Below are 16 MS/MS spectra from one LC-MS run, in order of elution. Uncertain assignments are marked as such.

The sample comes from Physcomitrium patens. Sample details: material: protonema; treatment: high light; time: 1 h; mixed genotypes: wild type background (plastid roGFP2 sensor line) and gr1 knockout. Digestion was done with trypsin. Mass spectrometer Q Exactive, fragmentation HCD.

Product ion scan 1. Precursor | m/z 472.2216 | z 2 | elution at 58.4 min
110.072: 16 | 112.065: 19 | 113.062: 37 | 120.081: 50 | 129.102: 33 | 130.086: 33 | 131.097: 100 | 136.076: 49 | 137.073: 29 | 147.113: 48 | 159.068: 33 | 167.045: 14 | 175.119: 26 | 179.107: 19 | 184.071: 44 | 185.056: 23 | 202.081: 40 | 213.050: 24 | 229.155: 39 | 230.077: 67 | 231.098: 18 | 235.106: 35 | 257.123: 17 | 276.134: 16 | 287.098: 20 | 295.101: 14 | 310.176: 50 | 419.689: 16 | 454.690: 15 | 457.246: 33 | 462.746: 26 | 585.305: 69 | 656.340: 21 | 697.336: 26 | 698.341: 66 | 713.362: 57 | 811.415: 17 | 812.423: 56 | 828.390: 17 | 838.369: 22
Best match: NDGAGAFYK as its M+1 isotope
ID confidence: high, 99%
Chemical formula: C42H59N11O14; Bond coverage: 7 of 8; Neutral mass: 942.429 Da (M+1 peak); Order not shown by the fragments: G5-A6
Peak identities:
F immonium	120.081
y1-18	129.102
y1-17	130.086
Y immonium	136.076
y1	147.113
a2	202.081
b2-17	213.050
b2	230.077
internal GAGA	257.123
internal GAF	276.134
b3	287.098
y2	310.176
y3	457.246
y5	585.305
y6	656.340
y7	713.362
y8	828.390

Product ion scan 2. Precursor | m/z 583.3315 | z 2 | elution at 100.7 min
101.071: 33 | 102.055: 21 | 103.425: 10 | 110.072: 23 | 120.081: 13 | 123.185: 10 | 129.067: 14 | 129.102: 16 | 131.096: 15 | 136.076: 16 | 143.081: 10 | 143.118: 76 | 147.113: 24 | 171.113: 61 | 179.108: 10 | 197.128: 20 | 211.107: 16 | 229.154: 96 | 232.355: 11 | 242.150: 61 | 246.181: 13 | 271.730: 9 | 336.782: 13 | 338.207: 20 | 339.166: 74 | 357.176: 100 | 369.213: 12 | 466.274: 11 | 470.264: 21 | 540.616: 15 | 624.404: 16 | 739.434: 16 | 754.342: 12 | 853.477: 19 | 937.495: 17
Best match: AVAANDGKPLPL
ID confidence: high, 99%
Chemical formula: C52H88N14O16; Bond coverage: 6 of 11; Protein match: Uncharacterized protein (LOC112289844, A9TYF2); Neutral mass: 1164.648 Da; Order not shown by the fragments: A1-V2, G7-L10, P11-L12
Peak identities:
a2	143.118
b2	171.113
y2	229.154
b3	242.150
y6	624.404
y7	739.434
y8	853.477

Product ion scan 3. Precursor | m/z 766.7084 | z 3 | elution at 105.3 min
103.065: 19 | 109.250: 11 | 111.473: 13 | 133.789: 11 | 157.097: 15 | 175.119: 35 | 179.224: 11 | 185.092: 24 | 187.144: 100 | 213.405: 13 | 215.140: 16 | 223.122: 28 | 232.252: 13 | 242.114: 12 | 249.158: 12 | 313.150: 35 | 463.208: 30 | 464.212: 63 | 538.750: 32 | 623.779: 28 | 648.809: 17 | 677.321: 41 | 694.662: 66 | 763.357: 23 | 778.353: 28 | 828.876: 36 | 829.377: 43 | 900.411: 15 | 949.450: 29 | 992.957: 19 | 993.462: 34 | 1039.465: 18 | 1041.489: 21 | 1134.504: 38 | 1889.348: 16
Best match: TLPSGALTSDGPPTTHSDTGIDR as its M+2 isotope
ID confidence: fairly high, 90%
Chemical formula: C95H154N28O38; Bond coverage: 10 of 22; Neutral mass: 2297.103 Da (M+2 peak); Order not shown by the fragments: T1-L2, G5-L7, S9-D10, P12-T15, S17-D22
Peak identities:
y1	175.119
a2	187.144
b2	215.140
internal PSG	242.114
internal PSGA	313.150
y12^2	648.809
y13^2	677.321
y21^3	694.662
y7	763.357
y15^2	778.353
y16^2	828.876
y16^2 iso1	829.377
y8	900.411
y19^2	949.450
y20^2	992.957
y20^2 iso1	993.462
y21^2	1041.489

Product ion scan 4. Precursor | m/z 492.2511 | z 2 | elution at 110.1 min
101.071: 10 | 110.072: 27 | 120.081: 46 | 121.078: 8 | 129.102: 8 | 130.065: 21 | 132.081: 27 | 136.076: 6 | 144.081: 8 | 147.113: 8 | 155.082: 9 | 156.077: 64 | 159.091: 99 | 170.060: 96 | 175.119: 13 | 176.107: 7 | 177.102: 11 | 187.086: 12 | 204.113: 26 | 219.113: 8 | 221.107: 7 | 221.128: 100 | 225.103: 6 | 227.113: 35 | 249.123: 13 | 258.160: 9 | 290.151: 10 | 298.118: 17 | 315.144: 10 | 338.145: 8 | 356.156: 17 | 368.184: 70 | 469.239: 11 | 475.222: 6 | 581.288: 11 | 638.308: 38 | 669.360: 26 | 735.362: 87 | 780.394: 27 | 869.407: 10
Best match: WQSLIEAH
ID confidence: high, 99%
Chemical formula: C45H66N12O13; Bond coverage: 5 of 7; Neutral mass: 982.488 Da; Order not shown by the fragments: W1-Q2, S3-L4
Peak identities:
Q immonium	101.071
H immonium	110.072
y1	156.077
W immonium	159.091
y2	227.113
b2-17	298.118
b2	315.144
y3-18	338.145
y3	356.156
y4	469.239
y6	669.360
y7-17	780.394

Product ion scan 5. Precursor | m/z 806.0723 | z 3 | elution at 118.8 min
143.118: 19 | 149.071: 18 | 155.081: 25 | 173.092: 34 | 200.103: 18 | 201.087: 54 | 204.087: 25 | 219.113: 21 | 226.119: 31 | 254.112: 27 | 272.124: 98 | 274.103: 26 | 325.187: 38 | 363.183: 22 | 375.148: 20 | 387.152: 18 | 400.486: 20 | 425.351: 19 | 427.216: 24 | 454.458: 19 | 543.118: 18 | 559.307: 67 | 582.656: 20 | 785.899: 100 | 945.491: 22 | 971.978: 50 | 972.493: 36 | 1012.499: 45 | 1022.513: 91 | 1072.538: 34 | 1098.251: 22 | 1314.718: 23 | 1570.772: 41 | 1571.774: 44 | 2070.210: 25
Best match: EAAVTSDAVPAAEKEASEVPVSEK as its M+2 isotope
ID confidence: fairly high, 90%
Chemical formula: C102H168N26O41; Bond coverage: 9 of 23; Protein match: Uncharacterized protein (LOC112275113, A9SP58); Neutral mass: 2415.195 Da (M+2 peak); Order not shown by the fragments: E1-A2, S6-V9, P10-A11, A12-E15, A16-V19, P20-V21, S22-K24
Peak identities:
a2	173.092
b2	201.087
b3-18	254.112
b3	272.124
internal SDA	274.103
y3	363.183
internal TSDA	375.148
y5	559.307
y15^2	785.899
y9	945.491
y19^2	971.978
b11	1012.499
y20^2	1022.513
y15	1570.772
y15 iso1	1571.774

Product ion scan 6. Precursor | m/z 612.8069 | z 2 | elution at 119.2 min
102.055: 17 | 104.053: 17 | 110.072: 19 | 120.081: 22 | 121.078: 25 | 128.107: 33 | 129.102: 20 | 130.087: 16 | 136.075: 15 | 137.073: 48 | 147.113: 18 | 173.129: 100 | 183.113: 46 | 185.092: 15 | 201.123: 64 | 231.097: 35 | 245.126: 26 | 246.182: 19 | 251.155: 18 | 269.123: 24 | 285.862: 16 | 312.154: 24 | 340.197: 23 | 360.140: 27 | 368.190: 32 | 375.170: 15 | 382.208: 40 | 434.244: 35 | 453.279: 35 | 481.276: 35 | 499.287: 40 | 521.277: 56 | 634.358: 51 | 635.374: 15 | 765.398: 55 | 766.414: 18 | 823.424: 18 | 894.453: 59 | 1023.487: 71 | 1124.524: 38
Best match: VTEEMLSGMVK as its M+1 isotope
ID confidence: high, 99%
Chemical formula: C51H90N12O18S2; Bond coverage: 9 of 10; Neutral mass: 1223.599 Da (M+1 peak); Order not shown by the fragments: G8-M9
Peak identities:
E immonium	102.055
M immonium	104.053
y1-18	129.102
y1-17	130.087
y1	147.113
a2	173.129
b2-18	183.113
b2	201.123
internal TE	231.097
y2	246.182
b3-18	312.154
internal TEE	360.140
internal SGMV	375.170
y4	434.244
y5	521.277
y6	634.358
y7	765.398
y8	894.453
y9	1023.487
y10	1124.524

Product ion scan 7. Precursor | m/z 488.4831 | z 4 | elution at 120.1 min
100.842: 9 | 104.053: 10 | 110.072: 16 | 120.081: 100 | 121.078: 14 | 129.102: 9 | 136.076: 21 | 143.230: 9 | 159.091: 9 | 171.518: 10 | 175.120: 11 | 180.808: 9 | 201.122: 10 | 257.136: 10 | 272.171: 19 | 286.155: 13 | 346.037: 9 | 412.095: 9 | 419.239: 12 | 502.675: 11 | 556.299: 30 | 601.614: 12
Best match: FERPNLGGNDMYHFPR as its M+1 isotope
ID confidence: fairly high, 85%
Chemical formula: C87H124N26O24S; Bond coverage: 5 of 15; Neutral mass: 1949.903 Da (M+1 peak); Order not shown by the fragments: E2-Y12
Peak identities:
M immonium	104.053
H immonium	110.072
F immonium	120.081
Y immonium	136.076
y1	175.120
y2	272.171
y3	419.239
y4	556.299
y15^3	601.614

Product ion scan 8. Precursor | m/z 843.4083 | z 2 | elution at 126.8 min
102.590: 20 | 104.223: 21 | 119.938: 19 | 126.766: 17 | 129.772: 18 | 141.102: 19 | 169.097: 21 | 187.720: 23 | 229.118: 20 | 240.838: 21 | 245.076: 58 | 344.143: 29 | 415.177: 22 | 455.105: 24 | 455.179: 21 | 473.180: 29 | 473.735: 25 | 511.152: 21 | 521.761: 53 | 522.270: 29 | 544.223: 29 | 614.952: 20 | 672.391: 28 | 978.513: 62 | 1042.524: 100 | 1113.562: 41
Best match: EVDEVAPPPAATM(+15.99)WR as its M+1 isotope
ID confidence: fairly high, 90%
Chemical formula: C74H113N19O24S; Bond coverage: 5 of 14; Protein match: Uncharacterized protein (LOC112283755, A9TKP2); Neutral mass: 1684.802 Da (M+1 peak); Order not shown by the fragments: E1-V2, P7-R15
Peak identities:
b2	229.118
b3	344.143
b4-18	455.179
b4	473.180
y9^2	521.761
y9-64	978.513
y9	1042.524
y10	1113.562

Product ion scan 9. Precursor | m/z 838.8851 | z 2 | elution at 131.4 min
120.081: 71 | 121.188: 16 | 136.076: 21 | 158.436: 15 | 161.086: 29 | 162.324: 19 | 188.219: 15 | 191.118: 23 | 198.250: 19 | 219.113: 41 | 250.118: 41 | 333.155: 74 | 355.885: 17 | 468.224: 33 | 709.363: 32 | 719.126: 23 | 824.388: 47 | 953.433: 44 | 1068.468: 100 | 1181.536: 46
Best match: FANYIDEN(+0.98)GNYSIR
ID confidence: high, 98%
Chemical formula: C74H105N19O26; Bond coverage: 7 of 13; Protein match: NADP-dependent oxidoreductase domain-containing protein (LOC112274402, A9TGX3); Neutral mass: 1675.756 Da; Order not shown by the fragments: F1-A2, G9-R14
Peak identities:
F immonium	120.081
Y immonium	136.076
a2	191.118
b2	219.113
b3	333.155
y6	709.363
y7	824.388
y8	953.433
y9	1068.468
y10	1181.536

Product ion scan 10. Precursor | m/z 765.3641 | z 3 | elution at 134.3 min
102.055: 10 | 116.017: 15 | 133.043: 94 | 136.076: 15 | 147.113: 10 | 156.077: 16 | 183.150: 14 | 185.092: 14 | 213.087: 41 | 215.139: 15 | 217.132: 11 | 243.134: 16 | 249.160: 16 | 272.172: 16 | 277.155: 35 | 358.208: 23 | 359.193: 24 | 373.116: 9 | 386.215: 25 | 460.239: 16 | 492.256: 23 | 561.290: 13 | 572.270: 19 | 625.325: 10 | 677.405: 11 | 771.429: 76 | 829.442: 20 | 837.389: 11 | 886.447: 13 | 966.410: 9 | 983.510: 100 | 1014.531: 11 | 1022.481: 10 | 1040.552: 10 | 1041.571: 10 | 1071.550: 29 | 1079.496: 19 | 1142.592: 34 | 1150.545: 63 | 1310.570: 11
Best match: LELIHADDDGAC(+57.02)PDPLTTPDK as its M+1 isotope
ID confidence: high, 99%
Chemical formula: C97H153N25O37S; Bond coverage: 12 of 20; Protein match: Purple acid phosphatase (LOC112275952, A0A7I4FFY1); Neutral mass: 2293.070 Da (M+1 peak); Order not shown by the fragments: L1-E2, L3-A6, P15-L16, P19-D20
Peak identities:
E immonium	102.055
C(cam) immonium	133.043
y1	147.113
internal PD-28	185.092
internal PD	213.087
a2	215.139
b2	243.134
y3	359.193
internal C(+57.02)PD	373.116
y7^2	386.215
y4	460.239
y9^2	492.256
y5	561.290
y10^2	572.270
b6	677.405
y7	771.429
y8	886.447
y9	983.510
b9	1022.481
b10	1079.496
b11	1150.545
b12	1310.570

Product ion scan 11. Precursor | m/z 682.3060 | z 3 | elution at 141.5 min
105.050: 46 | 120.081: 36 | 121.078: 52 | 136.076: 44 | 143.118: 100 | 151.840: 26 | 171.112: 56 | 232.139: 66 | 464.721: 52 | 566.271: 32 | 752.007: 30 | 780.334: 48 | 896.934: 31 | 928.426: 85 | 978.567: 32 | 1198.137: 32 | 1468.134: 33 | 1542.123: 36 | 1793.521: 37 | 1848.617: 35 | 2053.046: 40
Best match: AVENAGC(+57.02)DWIHVDVMDGR as its M+1 isotope
ID confidence: low, 55%
Neutral mass: 2043.896 Da (M+1 peak)
Peak identities:
a2	143.118
b2	171.112
y2	232.139
y8^2	464.721
y13^2	780.334
y8	928.426

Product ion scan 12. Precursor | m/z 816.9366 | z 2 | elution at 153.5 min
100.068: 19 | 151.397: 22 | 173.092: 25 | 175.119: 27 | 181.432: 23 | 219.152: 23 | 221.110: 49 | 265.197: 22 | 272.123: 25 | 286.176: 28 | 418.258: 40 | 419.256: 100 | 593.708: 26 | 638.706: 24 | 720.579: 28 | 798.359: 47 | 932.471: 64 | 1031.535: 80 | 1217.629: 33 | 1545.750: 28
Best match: TALESVVSADEELIR as its M+1 isotope
ID confidence: fairly high, 90%
Chemical formula: C69H118N18O27; Bond coverage: 6 of 14; Protein match: ABC transporter domain-containing protein (LOC112286887, A9SK14); Neutral mass: 1631.859 Da (M+1 peak); Order not shown by the fragments: T1-A2, S5-V6, S8-I14
Peak identities:
b2	173.092
y1	175.119
b3	286.176
y8	932.471
y9	1031.535
y11	1217.629

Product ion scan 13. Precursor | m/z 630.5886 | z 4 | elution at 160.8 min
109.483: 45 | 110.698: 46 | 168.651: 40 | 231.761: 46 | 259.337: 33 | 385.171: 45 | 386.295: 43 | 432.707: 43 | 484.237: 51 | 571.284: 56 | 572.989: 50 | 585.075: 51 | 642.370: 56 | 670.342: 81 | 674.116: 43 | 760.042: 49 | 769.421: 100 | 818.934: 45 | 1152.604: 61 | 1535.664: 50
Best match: RDADLVVLPTDAVLFEDPEFKK as its M+2 isotope
ID confidence: low, 60%
Neutral mass: 2518.325 Da (M+2 peak)
Peak identities:
internal PTDA	385.171
internal PTDAV	484.237
b5	571.284
b6	670.342
b7	769.421
y9	1152.604

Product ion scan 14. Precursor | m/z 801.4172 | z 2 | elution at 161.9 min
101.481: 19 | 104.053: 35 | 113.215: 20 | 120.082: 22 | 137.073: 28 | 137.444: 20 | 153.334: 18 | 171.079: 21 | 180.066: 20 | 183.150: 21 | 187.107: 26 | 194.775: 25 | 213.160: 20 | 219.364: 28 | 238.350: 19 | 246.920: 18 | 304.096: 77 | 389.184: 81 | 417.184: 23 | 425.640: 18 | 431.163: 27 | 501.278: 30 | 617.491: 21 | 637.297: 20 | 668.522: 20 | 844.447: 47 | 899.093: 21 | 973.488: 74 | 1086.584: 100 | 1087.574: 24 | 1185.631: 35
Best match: MGDIVLETLEASRPA
ID confidence: high, 99%
Chemical formula: C68H116N18O24S; Bond coverage: 7 of 14; Protein match: 3-isopropylmalate dehydrogenase (LOC112274636, A0A2K1IMW2); Neutral mass: 1600.820 Da; Order not shown by the fragments: M1-D3, T8-E10, A11-R13, P14-A15
Peak identities:
M immonium	104.053
y2	187.107
internal IV	213.160
b3	304.096
a4	389.184
b4	417.184
y5	501.278
y8	844.447
y9	973.488
y10	1086.584
y11	1185.631

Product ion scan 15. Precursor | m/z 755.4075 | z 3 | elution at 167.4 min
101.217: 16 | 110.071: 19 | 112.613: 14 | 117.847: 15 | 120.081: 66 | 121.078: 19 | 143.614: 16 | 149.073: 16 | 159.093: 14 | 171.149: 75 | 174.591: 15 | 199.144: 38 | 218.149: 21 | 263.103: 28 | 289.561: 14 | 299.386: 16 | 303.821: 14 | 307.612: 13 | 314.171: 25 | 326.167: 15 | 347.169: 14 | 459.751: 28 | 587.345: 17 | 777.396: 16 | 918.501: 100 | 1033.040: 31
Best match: VVDLGGAHPSVAELPLDDFLAK as its M+1 isotope
ID confidence: low, 60%
Neutral mass: 2263.201 Da (M+1 peak)
Peak identities:
H immonium	110.071
F immonium	120.081
a2	171.149
b2	199.144
y2	218.149
internal DF	263.103
b3	314.171
y8^2	459.751
y8	918.501
y20^2	1033.040

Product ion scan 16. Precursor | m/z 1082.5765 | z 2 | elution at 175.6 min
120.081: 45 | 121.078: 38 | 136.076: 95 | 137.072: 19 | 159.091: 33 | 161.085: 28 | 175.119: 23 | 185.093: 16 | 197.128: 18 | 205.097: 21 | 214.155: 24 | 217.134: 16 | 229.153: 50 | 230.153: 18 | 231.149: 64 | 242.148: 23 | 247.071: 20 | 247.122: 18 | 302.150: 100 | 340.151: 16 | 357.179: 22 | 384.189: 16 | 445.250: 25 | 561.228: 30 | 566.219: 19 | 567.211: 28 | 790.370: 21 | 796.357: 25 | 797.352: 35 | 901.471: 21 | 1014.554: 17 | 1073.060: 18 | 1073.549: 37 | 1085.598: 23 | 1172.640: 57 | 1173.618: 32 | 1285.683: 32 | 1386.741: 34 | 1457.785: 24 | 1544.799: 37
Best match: QLDYVSATISALEEVVQAAR as its M+1 isotope
ID confidence: high, 99%
Chemical formula: C94H155N25O33; Bond coverage: 11 of 19; Protein match: (S)-2-hydroxy-acid oxidase (LOC112296042, A9SRU3); Neutral mass: 2163.138 Da (M+1 peak); Order not shown by the fragments: Q1-L2, Y4-V5, T8-I9, E13-V16, Q17-A19
Peak identities:
Y immonium	136.076
y1	175.119
a2	214.155
b2	242.148
b3-17	340.151
b3	357.179
y4	445.250
y8	901.471
y9	1014.554
p-18^2	1073.060
p-17^2	1073.549
y10	1085.598
y11	1172.640
y13	1386.741
y14	1457.785
y15	1544.799